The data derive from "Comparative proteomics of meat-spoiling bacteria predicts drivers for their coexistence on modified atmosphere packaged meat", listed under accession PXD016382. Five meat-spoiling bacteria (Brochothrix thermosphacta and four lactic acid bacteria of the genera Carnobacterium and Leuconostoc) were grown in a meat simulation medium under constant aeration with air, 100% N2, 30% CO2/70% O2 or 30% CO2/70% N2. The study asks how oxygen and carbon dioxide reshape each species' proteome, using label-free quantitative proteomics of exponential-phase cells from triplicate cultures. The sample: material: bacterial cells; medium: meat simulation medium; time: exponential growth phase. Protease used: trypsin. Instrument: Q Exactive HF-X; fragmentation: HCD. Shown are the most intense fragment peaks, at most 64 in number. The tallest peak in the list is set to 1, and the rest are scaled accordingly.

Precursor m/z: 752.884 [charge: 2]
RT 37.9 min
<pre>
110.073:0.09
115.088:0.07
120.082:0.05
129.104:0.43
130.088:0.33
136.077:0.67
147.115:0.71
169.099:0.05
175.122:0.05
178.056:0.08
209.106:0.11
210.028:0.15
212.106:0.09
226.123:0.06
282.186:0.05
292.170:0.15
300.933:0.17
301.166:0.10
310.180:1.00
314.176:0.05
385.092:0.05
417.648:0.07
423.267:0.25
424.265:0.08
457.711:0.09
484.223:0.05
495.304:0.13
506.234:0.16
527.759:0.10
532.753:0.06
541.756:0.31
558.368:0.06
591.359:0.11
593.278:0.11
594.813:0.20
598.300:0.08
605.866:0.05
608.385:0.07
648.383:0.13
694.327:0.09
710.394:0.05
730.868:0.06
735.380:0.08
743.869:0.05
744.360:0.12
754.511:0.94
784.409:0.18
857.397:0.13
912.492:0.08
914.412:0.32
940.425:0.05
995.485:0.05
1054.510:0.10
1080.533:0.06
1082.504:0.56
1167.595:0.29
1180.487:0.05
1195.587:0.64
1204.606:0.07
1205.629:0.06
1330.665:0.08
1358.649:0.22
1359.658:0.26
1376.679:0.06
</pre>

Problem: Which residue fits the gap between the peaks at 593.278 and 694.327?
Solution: The gap amounts to 101.049; the matching residue is threonine (T) at residue mass 101.048.

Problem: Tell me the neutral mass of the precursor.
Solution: Applying (m/z − 1.00728) × 2 yields 1503.753 Da.

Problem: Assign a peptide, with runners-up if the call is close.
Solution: SGRYETYGPALYK
Confidence: 99%

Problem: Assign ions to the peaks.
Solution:
- y1, 147.115
- y2, 310.180
- y3, 423.267
- y5, 591.359
- y6, 648.383
- y8, 912.492
- y10, 1204.606
- b3, 301.166
- b5, 593.278
- b6, 694.327
- b7, 857.397
- b8, 914.412
- b8++, 457.711
- b9++, 506.234
- b10, 1082.504
- b10++, 541.756
- b11, 1195.587
- b11++, 598.300
- b12, 1358.649
- y1-H2O, 129.104
- y1-NH3, 130.088
- y2-H2O, 292.170
- b10-H2O++, 532.753
- a10, 1054.510
- a11, 1167.595
- a12, 1330.665
- precursor-H2O++, 743.869
- int(PA), 169.099
- int(GPA), 226.123
- int(PAL), 282.186
- Y immonium, 136.077
- b12 M+1, 1359.658